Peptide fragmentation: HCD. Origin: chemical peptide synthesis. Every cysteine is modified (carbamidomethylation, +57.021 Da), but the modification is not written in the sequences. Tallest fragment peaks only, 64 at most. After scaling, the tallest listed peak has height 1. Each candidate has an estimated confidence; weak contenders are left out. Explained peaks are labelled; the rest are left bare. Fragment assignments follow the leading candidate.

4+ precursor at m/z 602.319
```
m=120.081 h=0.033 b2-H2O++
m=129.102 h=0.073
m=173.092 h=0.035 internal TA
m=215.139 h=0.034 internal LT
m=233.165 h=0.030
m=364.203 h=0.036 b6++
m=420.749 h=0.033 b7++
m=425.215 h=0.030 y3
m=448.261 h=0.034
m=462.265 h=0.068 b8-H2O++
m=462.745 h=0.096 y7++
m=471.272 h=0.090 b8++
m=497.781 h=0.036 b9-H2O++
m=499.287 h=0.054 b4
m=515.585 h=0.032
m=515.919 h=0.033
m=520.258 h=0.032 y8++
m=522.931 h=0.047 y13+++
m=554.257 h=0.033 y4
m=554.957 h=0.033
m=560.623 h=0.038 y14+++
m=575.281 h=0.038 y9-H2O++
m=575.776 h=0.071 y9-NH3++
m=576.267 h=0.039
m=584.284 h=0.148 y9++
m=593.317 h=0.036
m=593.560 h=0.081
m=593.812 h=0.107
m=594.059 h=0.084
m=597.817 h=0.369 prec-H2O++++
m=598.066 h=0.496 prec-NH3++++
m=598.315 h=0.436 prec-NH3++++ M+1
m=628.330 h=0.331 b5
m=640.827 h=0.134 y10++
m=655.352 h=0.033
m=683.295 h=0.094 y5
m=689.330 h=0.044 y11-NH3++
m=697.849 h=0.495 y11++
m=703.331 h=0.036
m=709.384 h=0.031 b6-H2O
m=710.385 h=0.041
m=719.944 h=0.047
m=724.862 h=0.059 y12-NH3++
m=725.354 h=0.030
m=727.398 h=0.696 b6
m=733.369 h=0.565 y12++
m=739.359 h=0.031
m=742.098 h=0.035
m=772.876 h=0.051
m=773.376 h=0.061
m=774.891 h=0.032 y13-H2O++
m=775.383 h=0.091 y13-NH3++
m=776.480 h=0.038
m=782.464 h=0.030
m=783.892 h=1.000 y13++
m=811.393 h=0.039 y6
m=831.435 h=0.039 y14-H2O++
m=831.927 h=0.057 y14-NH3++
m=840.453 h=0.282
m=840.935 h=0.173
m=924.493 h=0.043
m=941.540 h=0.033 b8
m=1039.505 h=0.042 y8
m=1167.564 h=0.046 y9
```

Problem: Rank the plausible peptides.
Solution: KQELEVLTANIQDLKEEYSR (0.99)

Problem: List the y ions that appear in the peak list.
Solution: y3, y4, y5, y6, y7, y8, y9, y10, y11, y12, y13 and y14.

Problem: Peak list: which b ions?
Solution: b4, b5, b6, b7 and b8.